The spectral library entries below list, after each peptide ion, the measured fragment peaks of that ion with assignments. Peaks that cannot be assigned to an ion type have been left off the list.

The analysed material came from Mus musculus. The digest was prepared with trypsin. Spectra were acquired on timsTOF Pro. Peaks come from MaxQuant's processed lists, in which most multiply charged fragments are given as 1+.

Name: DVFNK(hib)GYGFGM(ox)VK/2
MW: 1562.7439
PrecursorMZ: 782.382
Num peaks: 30
215.102 2 b_2
262.117 2 int FN
393.212 2 y_3
450.237 10 y_4
476.211 2 b_4
476.254 2 int FNK(hib)
533.274 2 int FNK(hib)G
590.331 4 y_6-CH4SO
654.328 28 y_6
666.821 2 y_11-NH3^2+
672.344 2 b_5-H2O
673.322 2 b_5-NH3
690.348 25 b_5
730.344 6 b_6-NH3
747.372 2 b_6
773.879 3 p-NH3^2+
810.413 4 y_8-CH4SO
817.394 10 y_7
874.414 47 y_8
892.426 2 b_7-H2O
893.407 6 b_7-NH3
910.432 2 b_7
950.427 2 b_8-NH3
1088.548 7 y_9
1097.508 1 b_9-NH3
1114.517 1 b_9
1185.579 1 y_10-NH3
1202.593 14 y_10
1349.659 40 y_11
1563.756 100 p
Confidence: 0.90